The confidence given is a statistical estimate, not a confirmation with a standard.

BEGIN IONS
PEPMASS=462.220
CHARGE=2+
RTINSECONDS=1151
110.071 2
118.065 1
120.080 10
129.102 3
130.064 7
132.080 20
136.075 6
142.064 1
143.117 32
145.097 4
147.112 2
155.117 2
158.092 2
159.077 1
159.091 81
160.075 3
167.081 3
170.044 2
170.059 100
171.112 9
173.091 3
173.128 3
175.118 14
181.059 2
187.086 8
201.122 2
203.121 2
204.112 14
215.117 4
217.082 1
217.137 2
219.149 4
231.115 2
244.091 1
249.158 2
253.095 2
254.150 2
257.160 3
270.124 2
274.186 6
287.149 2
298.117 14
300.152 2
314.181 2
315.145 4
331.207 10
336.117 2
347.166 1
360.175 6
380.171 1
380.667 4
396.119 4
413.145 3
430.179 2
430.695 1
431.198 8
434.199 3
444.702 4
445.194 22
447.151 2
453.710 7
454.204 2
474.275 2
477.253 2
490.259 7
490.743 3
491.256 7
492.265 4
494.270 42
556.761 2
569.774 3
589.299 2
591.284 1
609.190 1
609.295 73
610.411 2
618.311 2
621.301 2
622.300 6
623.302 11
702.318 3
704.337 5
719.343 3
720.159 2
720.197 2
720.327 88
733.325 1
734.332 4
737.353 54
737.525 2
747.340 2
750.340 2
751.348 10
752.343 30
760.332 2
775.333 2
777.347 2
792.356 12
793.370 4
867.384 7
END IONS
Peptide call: WQDYGVR
How sure: confident, 99%
Next best: none
Calculated monoisotopic mass: 922.4297 Da
Source protein: Marginal zone B- and B1-cell-specific protein (MZB1, Q8WU39)
Position in protein: 99-105
Organism: Homo sapiens
Cleavage: one end was not made by the enzyme
Residues the ladder does not order: none
Ion assignments: imm(Y) = 136.075; y1-NH3 = 158.092; imm(W) = 159.091; y1 = 175.118; QD internal = 244.091; y2-NH3 = 257.160; y2 = 274.186; a2 = 287.149; b2-NH3 = 298.117; y3-NH3 = 314.181; b2 = 315.145; y3 = 331.207; DYG internal = 336.117; y6-H2O(2+) = 360.175; b3-NH3 = 413.145; precursor-NH3(2+) = 453.710; y4 = 494.270; y5-H2O = 591.284; y5 = 609.295; y6-H2O = 719.343; y6-NH3 = 720.327; y6 = 737.353

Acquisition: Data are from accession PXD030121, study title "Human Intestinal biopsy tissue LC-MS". The sample was obtained from Homo sapiens. Experimental condition: material: colon biopsy tissue; clinical group: severe ulcerative colitis; treatment: none (no infliximab history). Enzymatic digestion was performed using trypsin. Fragmentation was carried out by HCD, with Orbitrap Exploris 480 as the instrument.